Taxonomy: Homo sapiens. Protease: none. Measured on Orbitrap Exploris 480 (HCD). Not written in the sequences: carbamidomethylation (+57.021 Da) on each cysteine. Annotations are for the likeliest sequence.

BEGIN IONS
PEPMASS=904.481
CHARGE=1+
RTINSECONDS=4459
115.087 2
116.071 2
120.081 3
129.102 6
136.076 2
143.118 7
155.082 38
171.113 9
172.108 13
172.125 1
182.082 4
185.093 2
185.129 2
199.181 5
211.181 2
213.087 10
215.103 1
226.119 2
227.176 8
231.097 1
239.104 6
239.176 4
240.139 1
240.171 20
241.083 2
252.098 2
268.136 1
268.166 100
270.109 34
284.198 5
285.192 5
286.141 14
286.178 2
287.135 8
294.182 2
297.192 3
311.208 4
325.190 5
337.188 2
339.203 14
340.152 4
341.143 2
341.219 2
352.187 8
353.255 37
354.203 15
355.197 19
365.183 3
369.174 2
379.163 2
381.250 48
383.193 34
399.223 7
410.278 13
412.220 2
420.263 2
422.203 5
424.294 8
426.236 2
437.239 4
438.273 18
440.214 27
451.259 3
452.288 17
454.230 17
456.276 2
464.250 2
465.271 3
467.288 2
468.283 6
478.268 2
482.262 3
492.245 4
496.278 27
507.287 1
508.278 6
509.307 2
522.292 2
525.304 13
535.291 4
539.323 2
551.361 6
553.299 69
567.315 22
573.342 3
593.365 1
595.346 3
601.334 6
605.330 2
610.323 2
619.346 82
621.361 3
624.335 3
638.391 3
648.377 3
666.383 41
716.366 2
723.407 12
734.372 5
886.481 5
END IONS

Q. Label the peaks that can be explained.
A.
136.076	Y immonium
143.118	a2
171.113	b2
182.082	y1
239.104	y2
268.166	int. PGL
270.109	int. DPG
284.198	int. GLL
286.141	b3
341.219	int. GLLG
352.187	y3
355.197	a4
365.183	b4-H2O
369.174	int. VDPG
381.250	int. PGLL
383.193	b4
412.220	a5
422.203	b5-H2O
438.273	int. PGLLG
440.214	b5
465.271	y4
522.292	y5
525.304	a6
535.291	b6-H2O
553.299	b6
619.346	y6
638.391	a7
648.377	b7-H2O
666.383	b7
716.366	y7-H2O
723.407	b8
734.372	y7

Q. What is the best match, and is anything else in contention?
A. AVDPGLLGY
Probability: 0.99

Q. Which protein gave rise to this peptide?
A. Atrophin-1 (ATN1, P54259), residues 910 to 918.